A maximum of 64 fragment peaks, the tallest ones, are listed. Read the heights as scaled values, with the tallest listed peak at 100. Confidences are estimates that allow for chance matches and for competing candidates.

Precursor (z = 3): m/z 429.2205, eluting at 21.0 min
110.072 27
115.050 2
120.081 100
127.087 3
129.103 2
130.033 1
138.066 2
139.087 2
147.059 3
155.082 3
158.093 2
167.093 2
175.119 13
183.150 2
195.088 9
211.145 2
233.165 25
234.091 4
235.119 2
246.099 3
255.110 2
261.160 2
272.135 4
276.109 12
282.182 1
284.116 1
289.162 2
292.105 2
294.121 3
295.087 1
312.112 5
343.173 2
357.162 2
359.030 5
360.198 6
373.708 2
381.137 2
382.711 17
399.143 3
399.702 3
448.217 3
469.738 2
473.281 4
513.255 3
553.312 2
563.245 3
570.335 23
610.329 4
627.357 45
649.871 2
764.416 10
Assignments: imm H at 110.072, imm F at 120.081, internal GP-CO at 127.087, internal GP at 155.082, y1-NH3 at 158.093, internal HG-CO at 167.093, y1 at 175.119, internal PL-CO at 183.150, internal HG at 195.088, internal PL at 211.145, a2 at 233.165, b2 at 261.160, y2-NH3 at 272.135, internal PLA at 282.182, internal C[+71.0371]H-CO at 284.116, y2 at 289.162, internal C[+71.0371]H at 312.112, y3-NH3 at 343.173, y3 at 360.198, y7(2+) at 382.711, internal SC[+71.0371]H at 399.143, y8(2+) at 469.738, y4 at 473.281, y9(2+) at 513.255, y5-NH3 at 553.312, y5 at 570.335, y6-NH3 at 610.329, y6 at 627.357, y7 at 764.416
Assignment: FLSC[+71.0371]HGPLANR [90%]
Modifications: propionamide on C4
Calculated monoisotopic mass: 1284.6397 Da
Share of listed intensity explained: 84%

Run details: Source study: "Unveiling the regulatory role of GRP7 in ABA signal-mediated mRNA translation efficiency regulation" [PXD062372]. organism=Arabidopsis thaliana. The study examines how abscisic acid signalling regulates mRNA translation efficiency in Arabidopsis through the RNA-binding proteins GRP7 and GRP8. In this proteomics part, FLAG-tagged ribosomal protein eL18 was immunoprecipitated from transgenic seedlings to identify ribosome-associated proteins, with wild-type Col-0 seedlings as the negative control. The sample: material: seedlings, 3 days old; strain: Col-0; genotype: pACTIN2::FLAG-eL18y transgenic; extract: anti-FLAG immunoprecipitate; method: in-gel digest, nanoLC-MS/MS Q Exactive. The proteins had been digested by trypsin. The fragmentation method was HCD.